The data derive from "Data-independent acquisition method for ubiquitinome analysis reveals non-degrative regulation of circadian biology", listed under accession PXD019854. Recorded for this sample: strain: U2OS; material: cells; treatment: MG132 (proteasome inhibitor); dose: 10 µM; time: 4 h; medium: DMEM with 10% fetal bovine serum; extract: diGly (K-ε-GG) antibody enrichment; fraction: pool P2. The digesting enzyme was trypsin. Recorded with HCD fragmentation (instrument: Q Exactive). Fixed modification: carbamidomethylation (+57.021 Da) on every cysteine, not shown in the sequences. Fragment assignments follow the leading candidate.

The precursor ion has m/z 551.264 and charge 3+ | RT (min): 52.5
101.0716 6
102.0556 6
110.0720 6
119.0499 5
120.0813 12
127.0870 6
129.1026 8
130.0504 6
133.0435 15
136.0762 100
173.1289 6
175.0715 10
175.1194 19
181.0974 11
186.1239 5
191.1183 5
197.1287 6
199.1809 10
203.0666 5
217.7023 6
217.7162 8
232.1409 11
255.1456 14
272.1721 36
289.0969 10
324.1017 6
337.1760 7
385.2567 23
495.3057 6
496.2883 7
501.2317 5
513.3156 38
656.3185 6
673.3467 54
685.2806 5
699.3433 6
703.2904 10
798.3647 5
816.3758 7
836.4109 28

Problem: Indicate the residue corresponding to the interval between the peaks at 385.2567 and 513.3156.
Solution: The peaks are 128.0589 apart, matching glutamine (Q) with residue mass 128.0586.

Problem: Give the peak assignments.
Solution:
- 136.0762: imm(Y)
- 673.3467: y5
- 513.3156: y4
- 272.1721: y2
- 836.4109: y6
- 385.2567: y3
- 175.1194: y1
- 133.0435: imm(C(cam))
- 255.1456: y2-17
- 289.0969: internal CQ
- 703.2904: b5
- 175.0715: a2
- 337.1760: y5(2+)
- 816.3758: b6
- 496.2883: y4-17
- 101.0716: imm(Q)
- 324.1017: internal YC
- 656.3185: y5-17
- 102.0556: imm(E)
- 495.3057: y4-18
- 685.2806: b5-18
- 798.3647: b6-18
- 501.2317: internal K[+114.0429]EE
- 203.0666: b2

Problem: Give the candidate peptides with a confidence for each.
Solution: DSK[+114.0429]EEIYCQLPR
Match probability: 99%
Could also be: none found

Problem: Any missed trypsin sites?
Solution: No missed cleavages.

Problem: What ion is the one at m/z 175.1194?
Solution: The m/z 175.1194 peak is y1, meaning the last residue (R), charge 1+.

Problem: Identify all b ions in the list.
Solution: b2, b5 and b6.